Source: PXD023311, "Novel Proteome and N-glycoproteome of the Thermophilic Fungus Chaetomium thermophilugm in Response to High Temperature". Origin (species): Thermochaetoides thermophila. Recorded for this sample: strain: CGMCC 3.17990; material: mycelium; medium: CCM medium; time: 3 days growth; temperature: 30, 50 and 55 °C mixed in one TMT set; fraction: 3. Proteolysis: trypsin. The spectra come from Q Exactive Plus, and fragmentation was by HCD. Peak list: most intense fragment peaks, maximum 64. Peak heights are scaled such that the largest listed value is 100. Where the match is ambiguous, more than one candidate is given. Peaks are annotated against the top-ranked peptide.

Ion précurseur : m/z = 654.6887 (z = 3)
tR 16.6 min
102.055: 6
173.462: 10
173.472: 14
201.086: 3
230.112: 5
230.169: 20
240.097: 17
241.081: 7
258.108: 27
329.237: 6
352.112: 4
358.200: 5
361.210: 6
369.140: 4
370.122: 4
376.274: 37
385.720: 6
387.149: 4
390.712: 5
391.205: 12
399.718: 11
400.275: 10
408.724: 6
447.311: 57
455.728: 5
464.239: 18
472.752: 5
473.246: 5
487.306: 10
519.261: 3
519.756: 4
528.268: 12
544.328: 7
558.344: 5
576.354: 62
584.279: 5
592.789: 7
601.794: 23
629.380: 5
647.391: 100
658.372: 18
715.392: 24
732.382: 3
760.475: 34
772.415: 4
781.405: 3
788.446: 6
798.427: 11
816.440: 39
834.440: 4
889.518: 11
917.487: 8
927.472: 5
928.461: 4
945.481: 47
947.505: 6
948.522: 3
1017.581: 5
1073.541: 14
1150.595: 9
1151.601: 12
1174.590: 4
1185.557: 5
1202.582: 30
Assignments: 647.391: y4, 576.354: y3, 447.311: y2, 945.481: b8, 816.440: b7, 376.274: y1, 760.475: y5, 1202.582: b10, 258.108: internal EQ, 715.392: b6, 230.169: tag ion, 658.372: b5, 240.097: internal EQ-H2O, 1073.541: b9, 889.518: y6, 798.427: b7-H2O, 400.275: b2, 487.306: b3, 917.487: a8, 544.328: b4, 329.237: b1, 788.446: a7, 102.055: imm(E), 1017.581: y7, 558.344: y3-H2O, 927.472: b8-H2O, 230.112: internal EQ-CO, 1185.557: b10-NH3, 629.380: y4-H2O, 928.461: b8-NH3, 369.140: internal EQE-H2O, 387.149: internal EQE, 1174.590: a10, 201.086: internal AE
Suggested sequence: [TMT6plex]-VASGNGTEQEIAEAK[TMT6plex]
Estimated confidence: near certain
Mods: a TMT 6/10/11-plex tag on the N-terminus and a TMT 6/10/11-plex tag on K15; Bond coverage: 14 of 14; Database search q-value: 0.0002